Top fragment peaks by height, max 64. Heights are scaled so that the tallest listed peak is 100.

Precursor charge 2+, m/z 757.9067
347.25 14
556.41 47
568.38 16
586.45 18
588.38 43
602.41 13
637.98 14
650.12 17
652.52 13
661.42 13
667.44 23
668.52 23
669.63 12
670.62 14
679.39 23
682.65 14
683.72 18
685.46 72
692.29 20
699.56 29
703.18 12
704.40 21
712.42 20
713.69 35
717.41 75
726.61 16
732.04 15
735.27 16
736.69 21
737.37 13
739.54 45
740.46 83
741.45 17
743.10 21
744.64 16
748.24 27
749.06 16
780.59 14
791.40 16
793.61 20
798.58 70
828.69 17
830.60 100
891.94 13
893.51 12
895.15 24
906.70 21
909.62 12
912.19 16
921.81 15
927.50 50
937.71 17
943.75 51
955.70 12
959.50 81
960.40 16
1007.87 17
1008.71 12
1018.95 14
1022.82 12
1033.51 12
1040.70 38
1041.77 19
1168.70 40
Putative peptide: TVQNLEIELQSQL
Conf.: high, 99%
Modified residues: none | Molecular formula: C65H111N17O24 | Mass error: +0.0 ppm | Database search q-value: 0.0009 | Termini: one end was not made by the enzyme
Ions assigned: {"y3": 347.25, "y5": 588.38, "y6": 717.41, "y7": 830.60, "y8": 959.50, "b5": 556.41, "b6": 685.46, "b7": 798.58, "b8": 927.50, "b9": 1040.70, "b10": 1168.70, "b6-H2O": 667.44, "b7-H2O": 780.59, "b8-H2O": 909.62, "y8+i": 960.40, "b9+i": 1041.77}

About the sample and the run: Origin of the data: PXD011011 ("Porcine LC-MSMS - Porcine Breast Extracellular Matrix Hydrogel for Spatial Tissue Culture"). The specimen is from Sus scrofa domesticus. Sample details: material: decellularized breast fatty tissue extracellular matrix. Enzymatic digestion was performed using trypsin. The instrument in this experiment was LTQ Orbitrap Elite. Fragment m/z values are accurate only to about 0.5.